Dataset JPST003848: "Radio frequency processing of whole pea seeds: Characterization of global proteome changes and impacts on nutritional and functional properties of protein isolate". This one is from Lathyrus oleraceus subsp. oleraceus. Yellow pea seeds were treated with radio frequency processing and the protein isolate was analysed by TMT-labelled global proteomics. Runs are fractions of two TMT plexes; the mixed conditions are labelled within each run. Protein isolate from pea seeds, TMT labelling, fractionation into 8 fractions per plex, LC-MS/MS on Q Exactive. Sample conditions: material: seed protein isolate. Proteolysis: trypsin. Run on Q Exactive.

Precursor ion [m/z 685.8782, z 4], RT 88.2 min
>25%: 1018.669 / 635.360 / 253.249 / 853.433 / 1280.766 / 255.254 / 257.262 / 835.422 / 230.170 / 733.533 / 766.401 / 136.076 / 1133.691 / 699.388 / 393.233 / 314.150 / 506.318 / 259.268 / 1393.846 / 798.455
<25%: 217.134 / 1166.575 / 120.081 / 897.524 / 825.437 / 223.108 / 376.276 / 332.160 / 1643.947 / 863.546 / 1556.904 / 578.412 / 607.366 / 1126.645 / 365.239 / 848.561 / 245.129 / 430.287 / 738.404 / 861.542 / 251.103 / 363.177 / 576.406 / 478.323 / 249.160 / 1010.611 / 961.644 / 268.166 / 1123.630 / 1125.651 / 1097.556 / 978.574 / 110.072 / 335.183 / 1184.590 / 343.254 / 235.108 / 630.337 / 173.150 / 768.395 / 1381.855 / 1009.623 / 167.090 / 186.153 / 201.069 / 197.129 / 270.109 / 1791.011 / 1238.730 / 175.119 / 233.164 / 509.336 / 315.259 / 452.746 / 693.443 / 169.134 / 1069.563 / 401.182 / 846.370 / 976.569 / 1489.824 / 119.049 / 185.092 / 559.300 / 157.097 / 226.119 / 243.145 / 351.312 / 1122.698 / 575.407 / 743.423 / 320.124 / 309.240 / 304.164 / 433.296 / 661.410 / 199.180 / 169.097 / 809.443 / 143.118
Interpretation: [TMT6plex]-YIEMSPFSYLFDGLDK[TMT6plex]K[TMT6plex] - 99%
Mods: a TMT 6/10/11-plex tag on the N-terminus, a TMT 6/10/11-plex tag on K16 and a TMT 6/10/11-plex tag on K17
Residues whose order the peaks leave open: none
Matched peaks: 376.276 = y1, 733.533 = y2, 848.561 = y3, 961.644 = y4, 1018.669 = y5, 1133.691 = y6, 1280.766 = y7, 1393.846 = y8, 1556.904 = y9, 1643.947 = y10, 1791.011 = y11, 393.233 = b1, 506.318 = b2, 635.360 = b3, 766.401 = b4, 853.433 = b5, 1097.556 = b7, 1184.590 = b8, 835.422 = b5-H2O, 1166.575 = b8-H2O, 365.239 = a1, 478.323 = a2, 607.366 = a3, 738.404 = a4, 825.437 = a5, 1069.563 = a7, 157.097 = int SP-CO, 185.092 = int SP, 217.134 = int PF-CO, 223.108 = int SY-CO, 235.108 = int FS, 245.129 = int PF, 251.103 = int SY, 314.150 = int SPF-H2O, 320.124 = int FDG, 332.160 = int SPF, 120.081 = F immonium, 136.076 = Y immonium, 230.170 = cleaved tag